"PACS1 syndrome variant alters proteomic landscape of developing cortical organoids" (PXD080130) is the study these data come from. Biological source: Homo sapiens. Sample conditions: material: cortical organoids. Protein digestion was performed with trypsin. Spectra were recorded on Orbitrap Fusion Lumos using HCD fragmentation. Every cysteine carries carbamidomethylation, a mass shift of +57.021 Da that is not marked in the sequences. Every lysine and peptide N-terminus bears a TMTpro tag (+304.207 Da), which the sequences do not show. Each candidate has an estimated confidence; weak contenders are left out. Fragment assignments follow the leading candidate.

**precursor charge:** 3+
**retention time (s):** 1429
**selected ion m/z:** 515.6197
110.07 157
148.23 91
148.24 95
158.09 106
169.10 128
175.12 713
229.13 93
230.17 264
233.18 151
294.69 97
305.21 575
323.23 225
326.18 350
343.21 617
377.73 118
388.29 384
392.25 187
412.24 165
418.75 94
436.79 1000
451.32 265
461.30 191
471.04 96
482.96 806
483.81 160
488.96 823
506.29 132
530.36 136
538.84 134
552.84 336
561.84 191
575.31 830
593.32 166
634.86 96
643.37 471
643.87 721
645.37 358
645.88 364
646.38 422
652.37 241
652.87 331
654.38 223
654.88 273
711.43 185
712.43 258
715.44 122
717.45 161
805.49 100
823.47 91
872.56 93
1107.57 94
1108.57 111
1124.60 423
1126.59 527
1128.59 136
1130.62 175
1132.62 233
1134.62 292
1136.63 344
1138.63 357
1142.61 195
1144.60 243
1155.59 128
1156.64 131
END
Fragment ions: 436.79 -> y5²⁺ | 575.31 -> b3-H3PO4 | 482.96 -> p-H3PO4³⁺ | 175.12 -> y1 | 343.21 -> y3 | 305.21 -> tag ion | 326.18 -> y3-NH3 | 552.84 -> b5-H3PO4²⁺ | 392.25 -> b1 | 506.29 -> b2 | 158.09 -> y1-NH3 | 229.13 -> y2-NH3 | 872.56 -> y5
Matches:
1. SNS[+79.9663]PKPAR (99%)
Chemical formula: C51[13C]14H112N15[15N]4O21P
Calculated monoisotopic mass: 1543.8369 Da
Error: +0.2 ppm
Explained intensity: 33%
Backbone bonds with an ion: 5 of 7
Protein match: E3 ubiquitin-protein ligase TRIM37 (TRIM37, O94972)
Protein positions: 758-765
Stretches of unproven order: P4-K5, P6-A7